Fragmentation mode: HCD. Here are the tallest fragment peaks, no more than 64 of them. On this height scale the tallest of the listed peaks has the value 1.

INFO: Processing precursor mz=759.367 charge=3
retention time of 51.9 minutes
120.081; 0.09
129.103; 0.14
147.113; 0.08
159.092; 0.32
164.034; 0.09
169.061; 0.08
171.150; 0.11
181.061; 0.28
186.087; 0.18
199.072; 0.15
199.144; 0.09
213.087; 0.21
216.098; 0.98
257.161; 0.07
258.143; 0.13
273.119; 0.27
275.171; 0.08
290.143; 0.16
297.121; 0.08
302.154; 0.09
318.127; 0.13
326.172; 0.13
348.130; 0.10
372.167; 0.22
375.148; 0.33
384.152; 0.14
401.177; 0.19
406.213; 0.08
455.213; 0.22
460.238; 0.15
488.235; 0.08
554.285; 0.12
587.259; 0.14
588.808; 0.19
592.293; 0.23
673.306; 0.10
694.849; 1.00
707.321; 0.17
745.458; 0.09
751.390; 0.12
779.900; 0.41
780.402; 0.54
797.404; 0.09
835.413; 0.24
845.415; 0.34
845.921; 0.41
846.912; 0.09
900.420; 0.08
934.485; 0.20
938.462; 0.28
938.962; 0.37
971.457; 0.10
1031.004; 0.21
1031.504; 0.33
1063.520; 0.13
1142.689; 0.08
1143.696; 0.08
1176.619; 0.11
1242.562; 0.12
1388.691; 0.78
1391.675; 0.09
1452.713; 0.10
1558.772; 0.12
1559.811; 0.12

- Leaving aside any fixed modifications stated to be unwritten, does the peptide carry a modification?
  No modifications to list.

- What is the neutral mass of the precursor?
  M = (m/z − 1.00728) × 3 = 2275.079 Da.

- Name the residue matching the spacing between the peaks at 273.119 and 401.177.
  Gap: 128.058 | Match: glutamine (Q) | Residue mass: 128.059

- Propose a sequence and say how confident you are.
  1. SQGQWMGLPDLEVKDWMQK: confident

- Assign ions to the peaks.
  129.103 = y1-H2O; 147.113 = y1; 159.092 = W immonium; 186.087 = internal QG; 199.072 = b2-NH3; 213.087 = internal PD; 216.098 = b2; 257.161 = y2-H2O; 258.143 = y2-NH3; 273.119 = b3; 275.171 = y2; 302.154 = internal MGL; 318.127 = internal WM; 326.172 = internal LPD; 372.167 = internal GQW; 375.148 = internal WMG; 384.152 = b4-NH3; 401.177 = b4; 406.213 = y3; 455.213 = internal PDLE; 488.235 = internal WMGL; 554.285 = internal PDLEV; 587.259 = b5; 588.808 = y9²⁺; 592.293 = y4; 694.849 = y11²⁺; 707.321 = y5; 751.390 = y12²⁺; 779.900 = y13²⁺; 780.402 = y13²⁺ isotope; 835.413 = y6; 845.415 = y14²⁺; 845.921 = y14²⁺ isotope; 934.485 = y7; 938.462 = y15²⁺; 938.962 = y15²⁺ isotope; 1031.004 = y17²⁺; 1031.504 = y17²⁺ isotope; 1063.520 = y8; 1176.619 = y9; 1388.691 = y11

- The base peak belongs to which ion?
  The ion y11²⁺ accounts for m/z 694.849: the last 11 residues (PDLEVKDWMQK), charge 2+.